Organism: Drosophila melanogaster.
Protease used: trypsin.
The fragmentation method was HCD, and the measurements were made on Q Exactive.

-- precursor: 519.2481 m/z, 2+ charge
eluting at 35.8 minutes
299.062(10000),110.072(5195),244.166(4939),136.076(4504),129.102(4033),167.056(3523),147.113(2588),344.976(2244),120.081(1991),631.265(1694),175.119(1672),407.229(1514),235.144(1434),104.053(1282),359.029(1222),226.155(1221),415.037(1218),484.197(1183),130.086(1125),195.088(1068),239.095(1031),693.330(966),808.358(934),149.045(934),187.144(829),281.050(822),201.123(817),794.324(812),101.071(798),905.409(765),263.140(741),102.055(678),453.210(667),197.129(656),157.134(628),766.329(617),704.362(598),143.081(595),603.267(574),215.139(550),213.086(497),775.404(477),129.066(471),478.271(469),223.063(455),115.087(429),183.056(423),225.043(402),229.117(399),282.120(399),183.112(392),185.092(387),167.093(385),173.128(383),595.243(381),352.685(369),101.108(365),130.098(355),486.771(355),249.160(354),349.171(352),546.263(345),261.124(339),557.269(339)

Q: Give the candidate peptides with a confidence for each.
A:
#1 HGSMAFYPK, firm, 99%

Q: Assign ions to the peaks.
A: 147.113 is y1+, 244.166 is y2+, 407.229 is y3+, 195.088 is b2+, 282.120 is b3+, 484.197 is b5+, 631.265 is b6+, 794.324 is b7+, 129.102 is y1-H2O+, 130.086 is y1-NH3+, 226.155 is y2-H2O+, 167.093 is a2+, 603.267 is a6+, 766.329 is a7+, 101.108 is imm K, 104.053 is imm M, 110.072 is imm H, 120.081 is imm F, 136.076 is imm Y

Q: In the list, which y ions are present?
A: y1, y2 and y3.

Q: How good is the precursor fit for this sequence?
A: The mass error is +1.6 ppm, as the calculated m/z is 519.2473.

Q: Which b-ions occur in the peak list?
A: b2, b3, b5, b6 and b7.